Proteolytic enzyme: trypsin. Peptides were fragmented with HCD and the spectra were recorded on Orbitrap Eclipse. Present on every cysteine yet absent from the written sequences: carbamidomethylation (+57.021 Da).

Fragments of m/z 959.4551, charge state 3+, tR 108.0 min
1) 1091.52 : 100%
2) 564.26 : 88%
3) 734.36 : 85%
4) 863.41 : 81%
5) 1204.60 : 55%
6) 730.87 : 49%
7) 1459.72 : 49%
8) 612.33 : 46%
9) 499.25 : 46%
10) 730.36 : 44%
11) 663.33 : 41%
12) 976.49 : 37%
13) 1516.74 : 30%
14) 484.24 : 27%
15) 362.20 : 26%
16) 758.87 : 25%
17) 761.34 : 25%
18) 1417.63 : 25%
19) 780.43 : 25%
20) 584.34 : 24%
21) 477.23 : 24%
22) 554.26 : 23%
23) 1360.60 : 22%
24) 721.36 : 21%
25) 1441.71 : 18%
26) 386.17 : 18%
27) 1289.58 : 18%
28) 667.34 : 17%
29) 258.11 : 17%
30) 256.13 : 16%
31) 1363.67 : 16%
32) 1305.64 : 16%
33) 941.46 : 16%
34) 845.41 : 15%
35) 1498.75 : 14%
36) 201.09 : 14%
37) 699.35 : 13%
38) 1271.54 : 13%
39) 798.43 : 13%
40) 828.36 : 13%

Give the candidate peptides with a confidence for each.
AGEAGLLSVDCSEAGPGTLDLEAVSDSGAK 0.99

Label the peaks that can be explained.
201.09  EA internal
256.13  PGT internal
258.11  b3
362.20  y4
386.17  b5
477.23  y5
484.24  PGTLD internal
499.25  b6
564.26  y6
584.34  a7
612.33  b7
663.33  y7
721.36  y15-H2O²⁺
730.36  y15²⁺
730.87  y15²⁺+i
734.36  y8
758.87  y16²⁺
780.43  b9-H2O
798.43  b9
863.41  y9
976.49  y10
1091.52  y11
1204.60  y12
1305.64  y13
1360.60  b14
1417.63  b15
1441.71  y15-H2O
1459.72  y15
1516.74  y16

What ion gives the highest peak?
Peak m/z 1091.52 -> y11: the last 11 residues (DLEAVSDSGAK), charge 1+.

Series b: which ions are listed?
b3, b5, b6, b7, b9, b14 and b15.

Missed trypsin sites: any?
None.

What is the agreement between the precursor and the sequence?
Theoretical m/z 959.4537; mass error +1.4 ppm.